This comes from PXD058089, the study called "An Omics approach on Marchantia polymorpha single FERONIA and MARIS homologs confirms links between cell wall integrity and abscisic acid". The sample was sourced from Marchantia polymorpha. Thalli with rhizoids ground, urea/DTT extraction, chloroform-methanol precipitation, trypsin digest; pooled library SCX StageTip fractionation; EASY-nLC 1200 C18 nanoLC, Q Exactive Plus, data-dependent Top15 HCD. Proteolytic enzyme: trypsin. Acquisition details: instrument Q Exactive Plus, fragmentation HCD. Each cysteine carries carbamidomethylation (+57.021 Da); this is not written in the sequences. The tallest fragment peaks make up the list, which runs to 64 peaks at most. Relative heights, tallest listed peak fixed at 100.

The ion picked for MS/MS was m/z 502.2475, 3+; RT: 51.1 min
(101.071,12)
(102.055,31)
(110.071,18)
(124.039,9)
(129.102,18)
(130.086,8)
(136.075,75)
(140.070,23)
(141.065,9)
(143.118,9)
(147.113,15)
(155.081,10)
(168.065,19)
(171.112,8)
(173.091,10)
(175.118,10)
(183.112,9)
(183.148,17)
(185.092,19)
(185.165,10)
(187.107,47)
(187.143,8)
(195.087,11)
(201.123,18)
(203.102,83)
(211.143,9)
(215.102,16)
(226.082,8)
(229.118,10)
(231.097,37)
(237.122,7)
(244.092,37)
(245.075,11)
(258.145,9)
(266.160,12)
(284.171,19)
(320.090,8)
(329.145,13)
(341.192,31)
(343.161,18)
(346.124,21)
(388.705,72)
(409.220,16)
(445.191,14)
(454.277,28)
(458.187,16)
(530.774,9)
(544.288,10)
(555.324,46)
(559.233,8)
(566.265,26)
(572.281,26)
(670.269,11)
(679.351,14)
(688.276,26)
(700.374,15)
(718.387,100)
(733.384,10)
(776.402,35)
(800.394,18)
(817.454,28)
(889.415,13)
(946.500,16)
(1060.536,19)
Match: TEDVNEVYTLGHK
Match confidence: 0.99
Chemical formula: C65H101N17O24
Intensity explained: 68%
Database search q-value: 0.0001
Measured neutral mass: 1503.721 Da
Order taken from the database: T1-E2
Peaks accounted for:
(101.071,12) <unassigned>
(102.055,31) <imm. E>
(110.071,18) <imm. H>
(124.039,9) <unassigned>
(129.102,18) <y1-H2O>
(130.086,8) <y1-NH3>
(136.075,75) <imm. Y>
(140.070,23) <unassigned>
(141.065,9) <unassigned>
(143.118,9) <internal-LG-CO>
(147.113,15) <y1>
(155.081,10) <unassigned>
(168.065,19) <unassigned>
(171.112,8) <internal-LG>
(173.091,10) <unassigned>
(175.118,10) <unassigned>
(183.112,9) <unassigned>
(183.148,17) <unassigned>
(185.092,19) <unassigned>
(185.165,10) <unassigned>
(187.107,47) <internal-DV-CO>
(187.143,8) <unassigned>
(195.087,11) <internal-GH>
(201.123,18) <internal-EV-CO>
(203.102,83) <a2>
(211.143,9) <unassigned>
(215.102,16) <internal-DV>
(226.082,8) <internal-NE-H2O>
(229.118,10) <internal-EV>
(231.097,37) <b2>
(237.122,7) <unassigned>
(244.092,37) <internal-NE>
(245.075,11) <internal-ED>
(258.145,9) <unassigned>
(266.160,12) <y2-H2O>
(284.171,19) <y2>
(320.090,8) <unassigned>
(329.145,13) <internal-DVN>
(341.192,31) <y3>
(343.161,18) <internal-VNE>
(346.124,21) <b3>
(388.705,72) <unassigned>
(409.220,16) <unassigned>
(445.191,14) <b4>
(454.277,28) <y4>
(458.187,16) <internal-EDVN>
(530.774,9) <y9++>
(544.288,10) <unassigned>
(555.324,46) <y5>
(559.233,8) <b5>
(566.265,26) <unassigned>
(572.281,26) <unassigned>
(670.269,11) <b6-H2O>
(679.351,14) <unassigned>
(688.276,26) <b6>
(700.374,15) <y6-H2O>
(718.387,100) <y6>
(733.384,10) <unassigned>
(776.402,35) <unassigned>
(800.394,18) <unassigned>
(817.454,28) <y7>
(889.415,13) <unassigned>
(946.500,16) <y8>
(1060.536,19) <y9>
Further peaks fit a co-eluting peptide: GM[+15.9949]DLYFSR [z=2] - 175.118 y1; 320.090 b3; 409.220 y3; 572.281 y4; 800.394 y6